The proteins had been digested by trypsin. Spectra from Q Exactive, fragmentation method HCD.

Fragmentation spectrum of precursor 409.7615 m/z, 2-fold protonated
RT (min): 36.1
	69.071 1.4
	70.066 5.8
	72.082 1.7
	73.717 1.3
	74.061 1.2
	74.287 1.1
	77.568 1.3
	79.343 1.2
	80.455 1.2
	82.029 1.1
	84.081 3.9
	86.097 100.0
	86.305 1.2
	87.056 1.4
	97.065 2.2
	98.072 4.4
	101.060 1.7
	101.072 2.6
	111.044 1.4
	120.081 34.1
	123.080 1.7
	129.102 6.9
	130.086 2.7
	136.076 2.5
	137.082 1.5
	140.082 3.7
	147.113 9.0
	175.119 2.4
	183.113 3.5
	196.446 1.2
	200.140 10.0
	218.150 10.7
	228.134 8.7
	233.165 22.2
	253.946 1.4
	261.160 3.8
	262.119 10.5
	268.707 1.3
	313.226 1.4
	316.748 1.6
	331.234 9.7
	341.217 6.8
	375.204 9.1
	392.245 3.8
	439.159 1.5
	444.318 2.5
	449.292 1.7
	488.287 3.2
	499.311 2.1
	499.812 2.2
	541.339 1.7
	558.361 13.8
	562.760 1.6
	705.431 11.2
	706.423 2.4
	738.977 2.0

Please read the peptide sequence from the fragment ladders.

The precursor ion (m/z 409.7615, charge 2+) has a neutral mass of 817.508 Da.

Reading the y ions from the C-terminus, with water plus a proton (19.018) as the start:
y1 147.113: +128.095 = K
y2 218.150: +71.037 = A
y3 331.234: +113.084 = L/I
y4 444.318: +113.084 = L/I
y5 558.361: +114.043 = N
y6 705.431: +147.070 = F
Last y ion to MH+: 113.08 = L/I

Here is the b series, read from the N-terminus and starting from a proton (1.007):
b2 261.160: +260.153 = a gap consistent with F + L/I
b3 375.204: +114.044 = N
b4 488.287: +113.083 = L/I
Remaining mass between the last b ion and MH+ - H2O: 312.22 = perhaps R + R

Sequence matched: LFNILAK (theoretical mass 817.506 Da). Note that the steps do not separate L from I.

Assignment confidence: very high
Marked peaks: 147.113 = y(1) | 218.150 = y(2) | 331.234 = y(3) | 444.318 = y(4) | 558.361 = y(5) | 705.431 = y(6) | 261.160 = b(2) | 375.204 = b(3) | 488.287 = b(4) | 129.102 = y(1)-H2O | 130.086 = y(1)-NH3 | 200.140 = y(2)-H2O | 313.226 = y(3)-H2O | 541.339 = y(5)-NH3 | 233.165 = a(2) | 228.134 = internal NI | 262.119 = internal FN | 341.217 = internal NIL | 84.081 = imm(K-NH3) | 86.097 = imm(L/I) | 87.056 = imm(N) | 120.081 = imm(F)